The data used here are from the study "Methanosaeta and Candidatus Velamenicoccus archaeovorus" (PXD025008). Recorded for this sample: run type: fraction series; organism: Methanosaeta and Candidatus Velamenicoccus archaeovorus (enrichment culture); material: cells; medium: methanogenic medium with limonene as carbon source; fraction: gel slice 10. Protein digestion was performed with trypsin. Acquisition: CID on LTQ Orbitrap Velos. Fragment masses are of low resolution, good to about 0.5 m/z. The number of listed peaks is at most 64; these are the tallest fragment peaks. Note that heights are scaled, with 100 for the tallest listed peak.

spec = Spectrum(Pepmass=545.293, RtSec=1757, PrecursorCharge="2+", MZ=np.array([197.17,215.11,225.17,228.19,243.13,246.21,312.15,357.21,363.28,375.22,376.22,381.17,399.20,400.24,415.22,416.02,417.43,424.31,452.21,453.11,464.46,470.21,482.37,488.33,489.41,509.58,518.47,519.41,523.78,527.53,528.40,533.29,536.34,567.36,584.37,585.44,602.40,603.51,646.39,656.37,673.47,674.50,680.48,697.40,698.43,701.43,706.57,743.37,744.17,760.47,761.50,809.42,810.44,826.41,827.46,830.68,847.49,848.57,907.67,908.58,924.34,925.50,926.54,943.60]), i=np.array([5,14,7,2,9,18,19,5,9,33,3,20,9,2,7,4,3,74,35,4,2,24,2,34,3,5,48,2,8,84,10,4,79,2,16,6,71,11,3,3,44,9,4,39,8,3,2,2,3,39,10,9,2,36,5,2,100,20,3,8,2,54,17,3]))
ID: EISSANLEVK (near certain)
Modified residues: none
Share of listed intensity explained: 71%
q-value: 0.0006
Residues the ladder does not order: E1-I2, N6-L7, V9-K10
Ions assigned: y(8) 847.49, parent-H2O²⁺ 536.34, y(8)²⁺ 424.31, y(5) 602.40, b(9)-H2O 925.50, y(6) 673.47, b(7)-H2O 697.40, y(7) 760.47, b(8)-H2O 826.41, y(4) or b(5) 488.33, y(3) 375.22, b(5)-H2O 470.21, y(8) iso1 848.57, b(3)-H2O 312.15, y(2) 246.21, b(9)-H2O iso1 926.54, y(5)-H2O or b(6)-H2O 584.37, a(2) 215.11, y(5) iso1 603.51, y(7) iso1 761.50, b(2) 243.13, b(4)-H2O 399.20, y(6) iso1 674.50, b(2)-H2O 225.17, y(3)-H2O 357.21, y(6)-NH3 656.37, y(3) iso1 376.22, y(7)-NH3 743.37, y(2)-H2O 228.19